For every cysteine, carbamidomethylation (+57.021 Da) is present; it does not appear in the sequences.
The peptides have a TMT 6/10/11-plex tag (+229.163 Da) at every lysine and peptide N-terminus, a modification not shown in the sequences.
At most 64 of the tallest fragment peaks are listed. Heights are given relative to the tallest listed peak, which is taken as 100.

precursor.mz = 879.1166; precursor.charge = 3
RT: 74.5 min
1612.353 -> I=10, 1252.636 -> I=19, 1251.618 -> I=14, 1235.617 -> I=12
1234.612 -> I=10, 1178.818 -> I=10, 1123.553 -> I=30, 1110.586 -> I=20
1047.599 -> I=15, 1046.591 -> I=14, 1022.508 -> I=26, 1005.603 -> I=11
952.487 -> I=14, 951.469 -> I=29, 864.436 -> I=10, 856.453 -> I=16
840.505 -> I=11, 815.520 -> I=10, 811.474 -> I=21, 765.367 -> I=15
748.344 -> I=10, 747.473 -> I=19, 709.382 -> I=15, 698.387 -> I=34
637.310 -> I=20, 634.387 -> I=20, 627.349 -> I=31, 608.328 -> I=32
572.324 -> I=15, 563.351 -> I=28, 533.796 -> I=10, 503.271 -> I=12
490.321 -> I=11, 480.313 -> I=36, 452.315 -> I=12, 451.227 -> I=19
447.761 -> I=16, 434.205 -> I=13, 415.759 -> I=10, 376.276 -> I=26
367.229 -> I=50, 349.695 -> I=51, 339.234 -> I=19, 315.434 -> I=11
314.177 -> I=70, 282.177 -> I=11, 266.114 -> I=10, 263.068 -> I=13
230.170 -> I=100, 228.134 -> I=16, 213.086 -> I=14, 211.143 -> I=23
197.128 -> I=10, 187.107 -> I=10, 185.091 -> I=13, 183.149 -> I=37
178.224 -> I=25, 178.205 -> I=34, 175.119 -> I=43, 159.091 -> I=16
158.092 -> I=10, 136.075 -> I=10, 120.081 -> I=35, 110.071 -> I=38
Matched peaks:
- y1 +R, 175.119
- y3 +FE, 451.227
- y4 +W, 637.310
- y5 +Q, 765.367
- y6 +V, 864.436
- y7 +S, 951.469
- y8 +A, 1022.508
- y9 +T, 1123.553
- y10 +Q, 1251.618
- b1 +H, 367.229
- b2 +L, 480.313
- b3 +M(ox), 627.349
- b3++, 314.177
- b4 +A, 698.387
- b4++, 349.695
- b5 +L, 811.474
- y1-NH3, 158.092
- y3-NH3, 434.205
- y5-NH3, 748.344
- b3-CH4SO, 563.351
- b4-CH4SO, 634.387
- b5-CH4SO, 747.473
- b6-H2O++, 447.761
- b8-CH4SO, 1110.586
- a1, 339.234
- a2, 452.315
- internal-PL-CO, 183.149
- internal-DP-CO, 185.091
- internal-SV, 187.107
- internal-PL, 211.143
- internal-DP, 213.086
- internal-VQ, 228.134
- internal-M(ox)D, 263.068
- Imm-H, 110.071
- Imm-F, 120.081
- Imm-W, 159.091
- tag ion, 230.170
Call: HLM(ox)ALTM(ox)DPLQTASVQWFER
Estimated confidence: 0.99
Mods: oxidation on M3 and oxidation on M7 | Calculated monoisotopic mass: 2634.3137 Da | Precursor error: +5.4 ppm | Explained intensity: 71% | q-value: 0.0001 | Protein match: Adenylosuccinate lyase (Adsl, P54822)

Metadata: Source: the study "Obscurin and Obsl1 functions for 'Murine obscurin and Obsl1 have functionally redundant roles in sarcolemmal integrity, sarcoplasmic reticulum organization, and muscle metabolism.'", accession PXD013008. The sample was prepared from Mus musculus. Proteolysis: trypsin. The mass spectrometer used was LTQ Orbitrap Elite, with HCD as the fragmentation method.